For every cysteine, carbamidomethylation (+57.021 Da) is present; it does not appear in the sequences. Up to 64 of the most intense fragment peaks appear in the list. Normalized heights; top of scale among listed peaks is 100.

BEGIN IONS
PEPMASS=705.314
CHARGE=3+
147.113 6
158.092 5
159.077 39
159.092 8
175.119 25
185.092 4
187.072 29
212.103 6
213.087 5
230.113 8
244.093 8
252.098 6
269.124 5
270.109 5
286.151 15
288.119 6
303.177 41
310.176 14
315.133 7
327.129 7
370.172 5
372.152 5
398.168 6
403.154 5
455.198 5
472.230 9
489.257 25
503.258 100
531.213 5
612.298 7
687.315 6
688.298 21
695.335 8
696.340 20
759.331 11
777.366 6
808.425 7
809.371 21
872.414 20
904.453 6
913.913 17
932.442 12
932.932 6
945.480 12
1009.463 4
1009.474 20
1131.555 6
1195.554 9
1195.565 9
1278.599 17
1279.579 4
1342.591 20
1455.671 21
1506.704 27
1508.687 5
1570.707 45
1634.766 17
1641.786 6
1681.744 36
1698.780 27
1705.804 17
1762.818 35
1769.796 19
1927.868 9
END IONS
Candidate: GETGAQDIM(+15.99)WHLM(+15.99)NSTYK
Conf.: 0.99
Lower-ranked matches: none close
Modifications: oxidation on M9 and oxidation on M13; Molecular formula: C90H136N24O31S2; Cleavages seen: 13 of 17; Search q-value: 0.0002; Protein: Eburicol 14-alpha-demethylase (SMACR_05737, A0A8S8ZRW9); Organism: Sordaria macrospora; Precursor neutral mass: 2112.920 Da
Fragment ions: {"147.11": "y1", "159.08": "a2", "159.09": "imm. W", "187.07": "b2", "212.10": "int(TGA-H2O)", "230.11": "int(TGA)", "244.09": "int(QD)", "270.11": "b3-H2O", "288.12": "b3", "310.18": "y2", "327.13": "b4-H2O", "372.15": "int(GAQD)", "398.17": "b5-H2O", "612.30": "y5", "695.34": "y6-CH4SO", "759.33": "y6", "872.41": "y7", "913.91": "y15++", "945.48": "y8-CH4SO", "1009.47": "y8", "1131.56": "y9-CH4SO", "1195.55": "y9", "1278.60": "y10-CH4SO", "1342.59": "y10", "1455.67": "y11", "1506.70": "y12-CH4SO", "1570.71": "y12", "1634.77": "y13-CH4SO", "1681.74": "y13-NH3", "1705.80": "y14-CH4SO", "1762.82": "y15-CH4SO", "1769.80": "y14", "1927.87": "y16"}

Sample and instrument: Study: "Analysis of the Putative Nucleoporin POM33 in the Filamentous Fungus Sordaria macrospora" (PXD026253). Origin (species): Sordaria macrospora. Sample details: material: mycelium; medium: biomalt maize medium (BMM), liquid; time: 3 days growth; extract: anti-TagRFP-T pulldown, in-gel tryptic digest. The protein sample was treated with trypsin for digestion. Mass spectrometer: Q Exactive HF. Fragment m/z values are singly charged equivalents where a charge could be assigned, and as recorded otherwise.